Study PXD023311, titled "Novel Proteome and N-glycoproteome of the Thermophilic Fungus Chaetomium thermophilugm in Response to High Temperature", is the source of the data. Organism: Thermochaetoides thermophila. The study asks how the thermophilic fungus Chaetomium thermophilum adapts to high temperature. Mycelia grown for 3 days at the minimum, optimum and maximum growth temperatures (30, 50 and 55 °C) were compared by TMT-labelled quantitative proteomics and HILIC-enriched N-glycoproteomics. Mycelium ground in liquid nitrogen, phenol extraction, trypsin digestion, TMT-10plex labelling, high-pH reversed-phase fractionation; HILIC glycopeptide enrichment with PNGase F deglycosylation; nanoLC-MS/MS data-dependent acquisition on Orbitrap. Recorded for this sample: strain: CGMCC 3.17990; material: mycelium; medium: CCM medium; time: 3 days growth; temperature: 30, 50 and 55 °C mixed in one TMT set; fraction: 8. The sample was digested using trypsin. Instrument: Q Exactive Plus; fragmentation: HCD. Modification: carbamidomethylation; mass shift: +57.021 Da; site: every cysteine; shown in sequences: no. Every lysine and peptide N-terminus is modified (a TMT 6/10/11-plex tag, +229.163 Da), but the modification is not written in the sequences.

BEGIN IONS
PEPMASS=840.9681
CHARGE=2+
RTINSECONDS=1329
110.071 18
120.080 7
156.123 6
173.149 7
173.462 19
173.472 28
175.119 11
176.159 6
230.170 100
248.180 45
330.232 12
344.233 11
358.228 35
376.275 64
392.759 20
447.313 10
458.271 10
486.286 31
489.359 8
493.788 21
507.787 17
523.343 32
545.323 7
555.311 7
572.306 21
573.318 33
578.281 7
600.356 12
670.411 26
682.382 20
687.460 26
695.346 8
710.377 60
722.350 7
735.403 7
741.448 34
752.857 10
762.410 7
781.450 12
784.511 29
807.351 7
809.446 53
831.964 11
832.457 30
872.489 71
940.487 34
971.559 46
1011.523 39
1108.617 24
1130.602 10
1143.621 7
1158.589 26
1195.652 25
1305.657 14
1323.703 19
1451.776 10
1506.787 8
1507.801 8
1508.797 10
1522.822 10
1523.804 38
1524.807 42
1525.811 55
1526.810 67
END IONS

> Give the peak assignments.
y1 +K 376.275
y2 +F 523.343
y3 +F 670.411
y4 +A 741.448
y5 +M 872.489
y6 +V 971.559
y7 +H 1108.617
y8 +S 1195.652
y9 +Q 1323.703
b1 +Q 358.228
b2 +Q 486.286
b3 +S 573.318
b4 +H 710.377
b5 +V 809.446
b6 +M 940.487
b7 +A 1011.523
b8 +F 1158.589
b9 +F 1305.657
b3-H2O 555.311
a1 330.232
a3 545.323
a4 682.382
a5 781.450
a8 1130.602
precursor-H2O 2+ 831.964
precursor-NH3 2+ 832.457
imm H 110.071
imm F 120.080
tag ion 230.170

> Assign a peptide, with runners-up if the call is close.
  QQSHVMAFFK (confidence 99%)

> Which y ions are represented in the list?
y1, y2, y3, y4, y5, y6, y7, y8 and y9.

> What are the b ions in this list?
b1, b2, b3, b4, b5, b6, b7, b8 and b9.